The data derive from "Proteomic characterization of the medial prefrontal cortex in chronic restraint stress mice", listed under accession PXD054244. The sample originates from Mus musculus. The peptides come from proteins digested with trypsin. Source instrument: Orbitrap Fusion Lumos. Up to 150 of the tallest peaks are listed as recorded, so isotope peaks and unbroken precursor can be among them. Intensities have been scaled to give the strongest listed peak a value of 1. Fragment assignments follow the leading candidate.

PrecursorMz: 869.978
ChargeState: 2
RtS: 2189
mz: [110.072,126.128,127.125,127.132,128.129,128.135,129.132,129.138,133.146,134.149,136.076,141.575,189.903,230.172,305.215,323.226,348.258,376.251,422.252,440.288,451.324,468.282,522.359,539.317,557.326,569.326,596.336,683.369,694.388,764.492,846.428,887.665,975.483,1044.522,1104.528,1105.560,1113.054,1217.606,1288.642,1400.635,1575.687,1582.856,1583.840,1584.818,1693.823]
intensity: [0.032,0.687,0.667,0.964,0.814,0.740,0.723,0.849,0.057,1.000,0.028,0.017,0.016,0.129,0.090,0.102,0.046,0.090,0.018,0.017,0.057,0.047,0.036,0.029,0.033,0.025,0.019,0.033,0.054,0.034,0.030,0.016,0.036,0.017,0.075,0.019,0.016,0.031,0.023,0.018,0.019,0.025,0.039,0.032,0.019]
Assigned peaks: reporter ion 126.128 | reporter ion 127.125 | reporter ion 127.132 | reporter ion 128.129 | reporter ion 128.135 | reporter ion 129.132 | reporter ion 129.138 | reporter ion 133.146 | reporter ion 134.149 | imm. Y 136.076 | whole tag 305.215 | a1 348.258 | b1 376.251 | y1 451.324 | y2 522.359 | b2 539.317 | b3 596.336 | b4 683.369 | y4 764.492 | b5 846.428 | b6 975.483 | b7 1104.528 | b8 1217.606 | b9 1288.642
Proposed peptides:
1. [TMTpro]-AYGSYEELAK[TMTpro], probability 0.90
Theoretical neutral mass: 1737.9434 Da
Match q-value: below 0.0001
Protein: Trans-1,2-dihydrobenzene-1,2-diol dehydrogenase (Dhdh, Q9DBB8)
Residues: 54-63
Organism: Mus musculus
Measured neutral mass: 1737.941 Da